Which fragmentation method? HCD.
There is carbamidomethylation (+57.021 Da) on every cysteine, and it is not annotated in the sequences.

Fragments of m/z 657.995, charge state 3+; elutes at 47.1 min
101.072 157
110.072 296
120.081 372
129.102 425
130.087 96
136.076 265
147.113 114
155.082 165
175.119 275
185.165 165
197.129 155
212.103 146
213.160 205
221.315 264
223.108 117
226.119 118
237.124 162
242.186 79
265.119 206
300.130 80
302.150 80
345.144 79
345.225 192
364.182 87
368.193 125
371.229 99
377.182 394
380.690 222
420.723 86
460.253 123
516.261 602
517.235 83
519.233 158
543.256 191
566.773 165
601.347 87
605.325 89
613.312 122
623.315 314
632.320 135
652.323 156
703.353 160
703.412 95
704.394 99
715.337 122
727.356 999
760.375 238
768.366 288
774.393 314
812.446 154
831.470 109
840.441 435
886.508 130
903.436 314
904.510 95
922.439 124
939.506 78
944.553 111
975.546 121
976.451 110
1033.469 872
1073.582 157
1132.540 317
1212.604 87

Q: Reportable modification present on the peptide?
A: No modification to report.

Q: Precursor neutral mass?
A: 1970.963 Da, which is the difference m/z − 1.00728 multiplied by 3.

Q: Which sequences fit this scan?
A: {"RIMDPNIVGSEHYDVAR": "99%"}

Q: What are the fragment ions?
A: 175.119 [y1+], 345.225 [y3+], 460.253 [y4+], 623.315 [y5+], 760.375 [y6+], 380.690 [y6++], 976.451 [y8+], 1033.469 [y9+], 517.235 [y9++], 1132.540 [y10+], 566.773 [y10++], 516.261 [b4+], 613.312 [b5+], 727.356 [b6+], 364.182 [b6++], 840.441 [b7+], 420.723 [b7++], 939.506 [b8+], 1212.604 [b11+], 812.446 [a7+], 652.323 [prec-NH3+++], 185.165 [internal IV-CO], 212.103 [internal PN], 213.160 [internal IV], 110.072 [imm(H)], 136.076 [imm(Y)]

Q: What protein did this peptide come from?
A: ATP synthase F(1) complex subunit beta, mitochondrial (ATP5F1B, P06576), residues 406 to 422.

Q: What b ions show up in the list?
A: b4, b5, b6, b7, b8 and b11.

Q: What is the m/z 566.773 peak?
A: The peak at m/z 566.773 is the ion y10++, which here means the last 10 residues (VGSEHYDVAR), charge 2+.